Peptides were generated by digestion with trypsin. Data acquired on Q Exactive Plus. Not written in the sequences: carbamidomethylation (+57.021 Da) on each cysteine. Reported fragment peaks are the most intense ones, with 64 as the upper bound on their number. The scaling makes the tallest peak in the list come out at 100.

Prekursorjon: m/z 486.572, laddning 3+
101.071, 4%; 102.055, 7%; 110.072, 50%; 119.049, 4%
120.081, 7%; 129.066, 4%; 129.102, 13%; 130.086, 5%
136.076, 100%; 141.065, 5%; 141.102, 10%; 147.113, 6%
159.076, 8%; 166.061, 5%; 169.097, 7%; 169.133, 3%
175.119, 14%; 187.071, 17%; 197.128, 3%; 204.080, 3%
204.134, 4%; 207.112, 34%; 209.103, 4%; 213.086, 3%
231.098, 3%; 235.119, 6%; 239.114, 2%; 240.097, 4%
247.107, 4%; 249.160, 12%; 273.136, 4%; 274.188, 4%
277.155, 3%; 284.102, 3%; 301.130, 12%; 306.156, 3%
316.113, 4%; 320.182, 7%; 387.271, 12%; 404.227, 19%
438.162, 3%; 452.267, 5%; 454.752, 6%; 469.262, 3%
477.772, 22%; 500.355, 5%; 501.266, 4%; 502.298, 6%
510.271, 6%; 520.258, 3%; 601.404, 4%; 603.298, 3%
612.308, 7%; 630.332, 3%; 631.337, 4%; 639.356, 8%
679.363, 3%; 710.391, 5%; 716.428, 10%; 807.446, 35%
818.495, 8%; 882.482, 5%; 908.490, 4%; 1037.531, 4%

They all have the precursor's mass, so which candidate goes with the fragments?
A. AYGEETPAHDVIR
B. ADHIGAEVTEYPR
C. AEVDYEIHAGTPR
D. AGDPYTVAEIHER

Candidate A.

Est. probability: 0.99
Assigned peaks: 175.119 is y1, 387.271 is y3, 502.298 is y4, 639.356 is y5, 320.182 is y5++, 710.391 is y6, 807.446 is y7, 404.227 is y7++, 908.490 is y8, 454.752 is y8++, 1037.531 is y9, 612.308 is y11++, 510.271 is y9-H2O++, 603.298 is y11-H2O++, 207.112 is a2, 141.102 is int PA-CO, 159.076 is int GE-CO, 169.097 is int PA, 187.071 is int GE, 209.103 is int AH, 213.086 is int ET-H2O, 231.098 is int ET, 306.156 is int PAH, 316.113 is int GEE, 102.055 is Imm-E, 110.072 is Imm-H, 136.076 is Imm-Y